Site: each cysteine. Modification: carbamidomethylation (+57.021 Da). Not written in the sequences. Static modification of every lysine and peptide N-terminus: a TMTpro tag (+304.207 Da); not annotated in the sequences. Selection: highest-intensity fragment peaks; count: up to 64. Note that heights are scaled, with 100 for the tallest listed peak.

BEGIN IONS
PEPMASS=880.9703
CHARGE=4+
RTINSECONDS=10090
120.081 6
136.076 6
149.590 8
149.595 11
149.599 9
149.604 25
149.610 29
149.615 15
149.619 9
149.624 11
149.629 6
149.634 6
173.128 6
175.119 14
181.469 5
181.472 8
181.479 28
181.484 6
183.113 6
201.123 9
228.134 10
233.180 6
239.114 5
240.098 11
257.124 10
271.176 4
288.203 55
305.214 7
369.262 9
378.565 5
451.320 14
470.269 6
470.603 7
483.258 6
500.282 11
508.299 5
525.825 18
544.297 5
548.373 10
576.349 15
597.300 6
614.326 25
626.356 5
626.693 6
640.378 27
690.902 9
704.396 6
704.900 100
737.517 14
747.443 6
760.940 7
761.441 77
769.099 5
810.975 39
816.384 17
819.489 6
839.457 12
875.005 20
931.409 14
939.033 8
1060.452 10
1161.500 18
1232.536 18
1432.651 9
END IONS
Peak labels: 175.119 = y1, 288.203 = y2, 500.282 = y4, 614.326 = y5, 816.384 = y7, 931.409 = y8, 1060.452 = y9, 1161.500 = y10, 1232.536 = y11, 1432.651 = y13, 737.517 = b1, 369.262 = b1^2, 525.825 = b4^2, 576.349 = b5^2, 640.378 = b6^2, 704.900 = b7^2, 761.441 = b8^2, 810.975 = b9^2, 875.005 = b10^2, 939.033 = b11^2, 271.176 = y2-NH3, 483.258 = y4-NH3, 597.300 = y5-NH3, 173.128 = int(LS-CO), 183.113 = int(LS-H2O), 201.123 = int(LS), 228.134 = int(VQ), 257.124 = int(QQ), 305.214 = tag ion
Sequences that fit:
- KPSETQELVQQVLSLATQ[Deamidated]DSDNPDLR [99%]
Modifications: deamidation on Q18
Calculated monoisotopic mass: 3519.8554 Da
Mass error: -0.9 ppm
Share of listed intensity explained: 64%
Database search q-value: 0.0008
Order not shown by the fragments: P2-E4, V12-L13, S14-L15, S20-D21, P23-D24

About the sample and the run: Species listed for the study: Homo sapiens and Mus musculus. Enzyme: trypsin. Instrument: Orbitrap Eclipse, HCD.